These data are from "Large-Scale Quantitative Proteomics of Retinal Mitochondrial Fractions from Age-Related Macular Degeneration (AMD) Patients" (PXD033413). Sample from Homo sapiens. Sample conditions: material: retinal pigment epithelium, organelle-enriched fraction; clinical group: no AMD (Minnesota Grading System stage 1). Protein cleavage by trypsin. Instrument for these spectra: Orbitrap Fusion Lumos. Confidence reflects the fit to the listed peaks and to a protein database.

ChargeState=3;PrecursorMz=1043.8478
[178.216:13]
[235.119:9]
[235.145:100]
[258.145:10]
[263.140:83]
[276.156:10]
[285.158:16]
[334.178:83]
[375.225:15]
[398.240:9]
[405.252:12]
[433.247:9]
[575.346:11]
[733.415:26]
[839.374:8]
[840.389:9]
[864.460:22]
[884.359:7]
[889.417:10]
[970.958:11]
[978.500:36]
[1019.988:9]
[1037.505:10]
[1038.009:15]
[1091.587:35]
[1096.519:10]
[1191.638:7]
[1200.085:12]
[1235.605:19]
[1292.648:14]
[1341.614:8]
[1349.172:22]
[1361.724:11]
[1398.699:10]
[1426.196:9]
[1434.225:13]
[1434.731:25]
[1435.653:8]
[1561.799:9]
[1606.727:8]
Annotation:
235.145	a2
263.140	b2
334.178	b3
978.500	y9
1091.587	y10
733.415	y7
1434.731	y27++ M+1
1349.172	y25++
864.460	y8
1235.605	y23++
285.158	internal AVN
375.225	y3
1038.009	y19++ M+1
1434.225	y27++
1200.085	y22++
405.252	a4
1361.724	y13
575.346	y5
276.156	y2
1398.699	y26++
258.145	y2-H2O
1037.505	y19++
840.389	b15-H2O++
1019.988	b19++
235.119	internal HP
1561.799	y15
433.247	b4
Likeliest peptide: YVAVNLATSHPHYDEAGNVLNMGTSIVEK (prob. 99%)
Calculated mass: 3128.5237 Da
Error: -0.7 ppm
Backbone bonds with an ion: 15 of 28
Protein: Beta,beta-carotene 15,15'-dioxygenase (BCO1, Q9HAY6)
Species: Homo sapiens
Precursor neutral mass: 3128.522 Da
Residues the ladder does not order: Y1-V2, N5-L6, T8-H10, P11-D14, E15-A16, G17-V19, G23-T24, S25-I26, E28-K29